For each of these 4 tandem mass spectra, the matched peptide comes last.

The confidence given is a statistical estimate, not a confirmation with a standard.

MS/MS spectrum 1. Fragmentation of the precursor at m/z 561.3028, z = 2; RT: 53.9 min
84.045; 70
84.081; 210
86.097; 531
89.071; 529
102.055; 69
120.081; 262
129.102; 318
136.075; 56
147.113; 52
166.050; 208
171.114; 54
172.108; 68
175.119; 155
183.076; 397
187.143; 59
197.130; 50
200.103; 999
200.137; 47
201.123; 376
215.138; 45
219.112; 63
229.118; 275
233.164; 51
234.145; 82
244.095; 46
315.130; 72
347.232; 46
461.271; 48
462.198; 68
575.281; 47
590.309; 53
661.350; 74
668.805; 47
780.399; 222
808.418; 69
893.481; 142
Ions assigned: 147.113: y1+ +K; 234.145: y2+ +S; 347.232: y3+ +I; 461.271: y4+ +N; 590.309: y5+ +E; 661.350: y6+ +A; 808.418: y7+ +F; 200.103: b2+ +AQ; 129.102: y1-H2O+; 183.076: b2-NH3+; 172.108: a2+; 201.123: internal-IS; 219.112: internal-FA; 244.095: internal-EN; 315.130: internal-AEN; 462.198: internal-FAEN; 84.045: E-H2O immonium; 84.081: K-NH3 immonium; 86.097: L/I immonium; 102.055: E immonium; 120.081: F immonium
Call: AQIFAENISK at M+1 (very strong, 99%)
Chemical formula: C50H81N13O16

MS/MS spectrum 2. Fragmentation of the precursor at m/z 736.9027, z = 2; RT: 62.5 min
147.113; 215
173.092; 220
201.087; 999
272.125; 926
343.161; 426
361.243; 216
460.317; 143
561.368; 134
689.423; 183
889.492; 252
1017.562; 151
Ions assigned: 147.113: y1+ +K; 361.243: y3+ +TL; 460.317: y4+ +V; 561.368: y5+ +T; 689.423: y7+ +GA; 889.492: y9+ +EA; 1017.562: y10+ +Q; 201.087: b2+ +AQ(+0.98); 272.125: b3+ +A; 343.161: b4+ +A; 173.092: a2+
Call: AQ(+0.98)AALQEAGATVTLK (very strong, 98%)
Chemical formula: C63H109N17O23

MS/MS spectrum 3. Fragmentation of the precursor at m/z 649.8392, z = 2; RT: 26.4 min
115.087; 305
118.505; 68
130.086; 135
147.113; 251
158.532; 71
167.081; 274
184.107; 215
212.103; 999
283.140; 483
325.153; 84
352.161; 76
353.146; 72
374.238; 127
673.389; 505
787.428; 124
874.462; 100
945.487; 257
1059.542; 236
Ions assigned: 147.113: y1+ +K; 374.238: y3+ +NI; 673.389: y6+ +PTT; 787.428: y7+ +N; 874.462: y8+ +S; 945.487: y9+ +A; 1059.542: y10+ +N; 130.086: y1-NH3+; 115.087: a2+; 184.107: internal-PN-CO; 212.103: internal-PN; 283.140: internal-APN
Call: AAPNASNPTTNIK (very strong, 99%)
Chemical formula: C54H91N17O20

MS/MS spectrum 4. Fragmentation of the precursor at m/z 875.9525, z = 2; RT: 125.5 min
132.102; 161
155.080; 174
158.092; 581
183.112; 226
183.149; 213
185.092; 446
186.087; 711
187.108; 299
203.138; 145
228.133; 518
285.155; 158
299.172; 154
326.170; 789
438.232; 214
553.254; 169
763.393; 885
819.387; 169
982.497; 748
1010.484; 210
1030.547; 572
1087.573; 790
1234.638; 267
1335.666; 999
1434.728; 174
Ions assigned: 132.102: y1+ +L; 203.138: y2+ +A; 553.254: y5+ +D(+21.98)VN; 763.393: y7+ +PL; 1030.547: y10+ +PGI; 1087.573: y11+ +G; 1234.638: y12+ +F; 228.133: b3+ +GAV; 1335.666: b14+; 1434.728: b15+ +V; 299.172: y3-H2O+; 155.080: internal-GP; 158.092: internal-NA-CO; 186.087: internal-NA; 187.108: internal-VS; 285.155: internal-VNA
Call: GAVSTTFGPGIPLDVNAL + a sodium ion in place of a proton (+21.982 Da) (site open) (strong, 90%)

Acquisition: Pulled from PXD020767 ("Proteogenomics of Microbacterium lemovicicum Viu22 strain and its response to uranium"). The material is from Microbacterium sp. LEw-1055. Shotgun proteomics of the bacterium Microbacterium lemovicicum Viu22 exposed to 10 µM uranyl nitrate versus an untreated control, sampled at 30 min, 4 h and 24 h. Proteins were identified against a database derived from the strain's complete genome. Protease for the digest: trypsin. Measured on Q Exactive HF.